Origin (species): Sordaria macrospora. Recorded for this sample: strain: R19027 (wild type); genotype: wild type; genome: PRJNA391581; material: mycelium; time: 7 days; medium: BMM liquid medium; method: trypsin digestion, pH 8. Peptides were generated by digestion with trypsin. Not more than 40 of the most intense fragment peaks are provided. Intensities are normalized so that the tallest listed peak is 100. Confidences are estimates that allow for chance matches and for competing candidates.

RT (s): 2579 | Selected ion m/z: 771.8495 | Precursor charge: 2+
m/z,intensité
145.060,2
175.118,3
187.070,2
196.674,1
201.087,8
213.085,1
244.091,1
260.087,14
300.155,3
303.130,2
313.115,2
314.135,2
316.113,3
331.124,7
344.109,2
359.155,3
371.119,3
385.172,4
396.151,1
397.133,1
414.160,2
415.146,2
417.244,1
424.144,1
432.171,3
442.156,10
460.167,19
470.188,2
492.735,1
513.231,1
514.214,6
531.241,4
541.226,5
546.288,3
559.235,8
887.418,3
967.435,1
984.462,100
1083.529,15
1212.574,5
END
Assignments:
ion	m/z
b2	145.06
y1	175.12
int DA	187.07
int AE	201.09
int PD	213.09
int GDA	244.09
b3	260.09
int AEV	300.16
a4	303.13
b4-H2O	313.12
int DAE	316.11
b4	331.12
y3	417.24
a5	432.17
b5-H2O	442.16
b5	460.17
y8++	492.74
a6	531.24
b6-H2O	541.23
y4	546.29
b6	559.24
y8-NH3	967.44
y8	984.46
y9	1083.53
y10	1212.57
Candidates:
1. SGDAEVPDPEELER (0.99)
Theoretical neutral mass: 1541.6845 Da
Cleavages seen: 8 of 13
Species: Sordaria macrospora
Order not fixed by the main ion series: S1-G2, P7-E10, L12-E13